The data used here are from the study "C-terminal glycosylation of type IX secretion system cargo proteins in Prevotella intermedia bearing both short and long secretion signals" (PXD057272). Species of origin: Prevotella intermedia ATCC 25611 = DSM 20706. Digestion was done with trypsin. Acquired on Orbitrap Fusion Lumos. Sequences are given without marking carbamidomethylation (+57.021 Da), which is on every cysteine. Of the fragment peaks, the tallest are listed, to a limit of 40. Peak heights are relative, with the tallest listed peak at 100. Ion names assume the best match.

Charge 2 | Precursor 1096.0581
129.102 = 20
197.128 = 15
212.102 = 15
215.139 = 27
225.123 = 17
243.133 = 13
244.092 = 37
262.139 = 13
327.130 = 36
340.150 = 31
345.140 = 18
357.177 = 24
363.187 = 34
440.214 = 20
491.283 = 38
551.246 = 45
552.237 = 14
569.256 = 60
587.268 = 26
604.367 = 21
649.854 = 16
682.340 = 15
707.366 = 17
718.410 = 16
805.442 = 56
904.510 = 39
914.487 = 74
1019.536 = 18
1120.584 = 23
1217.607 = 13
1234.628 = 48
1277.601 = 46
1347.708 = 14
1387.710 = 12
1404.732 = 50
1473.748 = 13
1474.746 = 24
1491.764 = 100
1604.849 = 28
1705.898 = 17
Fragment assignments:
  262.139 y2
  363.187 y3
  491.283 y4
  604.367 y5
  718.410 y6
  805.442 y7
  904.510 y8
  1019.536 y9
  1120.584 y10
  1234.628 y11
  1347.708 y12
  1404.732 y13
  1491.764 y14
  1604.849 y15
  1705.898 y16
  243.133 b2
  587.268 b5
  129.102 y1-H2O
  1217.607 y11-NH3
  1387.710 y13-NH3
  1473.748 y14-H2O
  1474.746 y14-NH3
  225.123 b2-H2O
  340.150 b3-H2O
  569.256 b5-H2O
  682.340 b6-H2O
  215.139 a2
  244.092 int DQ
  327.130 int DQT-H2O
  345.140 int DQT
  357.177 int LDQ
Hits:
#1 ELDQTISGLNTDVSNLKTDK: 0.99
Modified residues: none
Molecular formula: C91H155N25O37
Calculated mass: 2190.1016 Da
Backbone bonds with an ion: 16 of 19
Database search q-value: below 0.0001